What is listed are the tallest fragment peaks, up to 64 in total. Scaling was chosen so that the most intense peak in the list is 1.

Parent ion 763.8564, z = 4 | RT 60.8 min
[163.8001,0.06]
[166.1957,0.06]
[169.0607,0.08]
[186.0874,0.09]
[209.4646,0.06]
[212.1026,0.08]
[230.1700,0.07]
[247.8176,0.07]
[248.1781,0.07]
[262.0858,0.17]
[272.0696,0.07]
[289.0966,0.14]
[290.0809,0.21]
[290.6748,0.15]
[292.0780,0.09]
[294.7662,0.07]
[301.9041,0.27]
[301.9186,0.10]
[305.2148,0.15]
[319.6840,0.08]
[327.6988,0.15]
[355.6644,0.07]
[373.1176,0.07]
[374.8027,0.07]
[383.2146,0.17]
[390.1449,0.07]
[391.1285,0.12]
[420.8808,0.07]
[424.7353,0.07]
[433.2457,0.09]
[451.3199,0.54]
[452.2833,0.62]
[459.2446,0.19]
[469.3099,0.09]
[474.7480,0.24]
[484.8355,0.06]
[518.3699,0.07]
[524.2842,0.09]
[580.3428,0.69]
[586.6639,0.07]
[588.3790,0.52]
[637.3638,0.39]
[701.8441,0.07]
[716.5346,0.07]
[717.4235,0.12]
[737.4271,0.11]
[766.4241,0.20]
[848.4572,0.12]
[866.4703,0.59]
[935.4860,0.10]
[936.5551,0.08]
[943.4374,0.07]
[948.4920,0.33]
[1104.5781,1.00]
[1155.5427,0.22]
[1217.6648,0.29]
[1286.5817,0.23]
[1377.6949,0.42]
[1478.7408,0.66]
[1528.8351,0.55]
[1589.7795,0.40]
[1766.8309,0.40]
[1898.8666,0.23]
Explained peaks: [(451.32, "y1"), (588.38, "y2"), (717.42, "y3"), (948.49, "y5"), (474.75, "y5++"), (524.28, "y6++"), (1104.58, "y7"), (1217.66, "y8"), (1377.69, "y9"), (1478.74, "y10"), (1766.83, "y12"), (452.28, "b1"), (580.34, "b2"), (637.36, "b3"), (866.47, "b5"), (1155.54, "b7"), (1286.58, "b8"), (1589.78, "y11-NH3"), (848.46, "b5-H2O"), (186.09, "QG internal"), (262.09, "TC[Carbamidomethyl] internal"), (272.07, "C[Carbamidomethyl]E-H2O internal"), (289.10, "C[Carbamidomethyl]Q internal"), (290.08, "C[Carbamidomethyl]E internal"), (292.08, "MC[Carbamidomethyl] internal"), (373.12, "TC[Carbamidomethyl]E-H2O internal"), (390.14, "QTC[Carbamidomethyl] internal"), (391.13, "TC[Carbamidomethyl]E internal"), (305.21, "whole tag")]
Best candidate: [TMTpro]-FQGQTC[Carbamidomethyl]EMC[Carbamidomethyl]QTC[Carbamidomethyl]LGVC[Carbamidomethyl]AEHK[TMTpro] [99%]
Modified residues: a TMTpro tag on the N-terminus, carbamidomethylation on C6, carbamidomethylation on C9, carbamidomethylation on C12, carbamidomethylation on C16 and a TMTpro tag on K20; Molecular formula: C113[13C]14H204N32[15N]4O40S5; Monoisotopic mass: 3051.3990 Da; Matched intensity: 70%; Order not fixed by the main ion series: Q4-T5, C6-E7, C9-Q10, C16-A17

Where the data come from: Conditions of this sample: organism: Homo sapiens; strain: H1299; material: cells. Cleavage enzyme: trypsin. MS instrument: Q Exactive HF-X.